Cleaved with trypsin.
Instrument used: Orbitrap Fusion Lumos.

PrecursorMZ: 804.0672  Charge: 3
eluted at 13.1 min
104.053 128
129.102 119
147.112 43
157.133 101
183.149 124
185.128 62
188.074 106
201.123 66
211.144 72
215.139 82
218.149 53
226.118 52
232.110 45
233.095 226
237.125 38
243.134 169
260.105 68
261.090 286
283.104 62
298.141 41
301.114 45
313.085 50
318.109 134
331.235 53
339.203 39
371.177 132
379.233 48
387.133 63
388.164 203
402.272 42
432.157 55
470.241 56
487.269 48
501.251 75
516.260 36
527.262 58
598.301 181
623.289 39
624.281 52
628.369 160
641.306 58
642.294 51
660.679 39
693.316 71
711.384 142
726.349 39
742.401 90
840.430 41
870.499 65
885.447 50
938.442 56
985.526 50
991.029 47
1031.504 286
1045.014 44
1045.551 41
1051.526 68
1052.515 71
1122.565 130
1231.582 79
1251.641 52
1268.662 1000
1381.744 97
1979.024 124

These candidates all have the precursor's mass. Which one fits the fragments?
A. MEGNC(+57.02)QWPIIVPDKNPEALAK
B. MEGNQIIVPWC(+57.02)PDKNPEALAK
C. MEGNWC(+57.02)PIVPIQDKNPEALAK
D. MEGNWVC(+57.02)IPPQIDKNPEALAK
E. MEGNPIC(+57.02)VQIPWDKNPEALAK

E, sequence MEGNPIC(+57.02)VQIPWDKNPEALAK.

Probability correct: 0.99
Explained peaks:
1268.662: y11
261.090: b2
233.095: a2
388.164: internal C(+57.02)VQ
598.301: internal PIC(+57.02)VQ
628.369: y6
711.384: internal PIC(+57.02)VQI
318.109: b3
104.053: immonium M
183.149: internal PI-28
1979.024: y17
129.102: y1-18
157.133: internal AL-28
1381.744: y12
742.401: y7
211.144: internal PI
260.105: internal C(+57.02)V
201.123: y2-17
870.499: y8
283.104: internal EGN-18
185.128: internal AL
641.306: internal PWDKN
527.262: internal PWDK
470.241: internal PIC(+57.02)V
432.157: b4
331.235: y3
218.149: y2
1251.641: y11-17
624.281: b6-18
642.294: b6
985.526: y9
301.114: internal EGN
232.110: internal C(+57.02)V-28
147.112: y1
402.272: y4
298.141: internal PEA
339.203: internal QIP